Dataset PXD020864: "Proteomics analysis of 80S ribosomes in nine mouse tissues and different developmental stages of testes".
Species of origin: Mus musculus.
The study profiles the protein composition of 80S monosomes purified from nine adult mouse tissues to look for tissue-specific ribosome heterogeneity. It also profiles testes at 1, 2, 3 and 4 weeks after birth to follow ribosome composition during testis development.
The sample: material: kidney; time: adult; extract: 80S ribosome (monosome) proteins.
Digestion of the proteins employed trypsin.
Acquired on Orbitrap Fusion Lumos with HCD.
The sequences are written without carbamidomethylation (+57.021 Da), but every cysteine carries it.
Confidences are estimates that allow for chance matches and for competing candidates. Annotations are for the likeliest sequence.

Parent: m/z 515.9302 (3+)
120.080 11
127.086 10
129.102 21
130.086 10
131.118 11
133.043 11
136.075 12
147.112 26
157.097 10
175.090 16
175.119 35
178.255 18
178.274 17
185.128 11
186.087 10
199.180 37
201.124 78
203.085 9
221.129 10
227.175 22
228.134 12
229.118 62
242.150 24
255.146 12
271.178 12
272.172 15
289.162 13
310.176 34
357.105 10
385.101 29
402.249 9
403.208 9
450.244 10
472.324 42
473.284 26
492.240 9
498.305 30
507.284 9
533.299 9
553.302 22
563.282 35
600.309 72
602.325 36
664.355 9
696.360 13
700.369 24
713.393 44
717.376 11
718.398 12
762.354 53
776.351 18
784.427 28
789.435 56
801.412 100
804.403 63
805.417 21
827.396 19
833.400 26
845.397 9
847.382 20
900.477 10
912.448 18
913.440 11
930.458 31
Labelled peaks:
| m/z | ion |
|---|---|
| 133.043 | Imm-C(cam) |
| 175.119 | y1 |
| 242.150 | int. GLA |
| 289.162 | y2 |
| 402.249 | y3 |
| 473.284 | y4 |
| 600.309 | b6 |
| 602.325 | y5 |
| 696.360 | b7-NH3 |
| 713.393 | b7 |
| 762.354 | y6 |
| 784.427 | b8 |
| 833.400 | y7 |
Top candidate: RADTVGLACEAINR
Conf.: very high
Other possibilities: none in contention
Modifications: only the fixed ones
Molecular formula: C62H108N22O22S
Precursor mass error: -2.7 ppm
Matched intensity: 26%
Bonds covered: 8 of 13
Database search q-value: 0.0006
Species: Mus musculus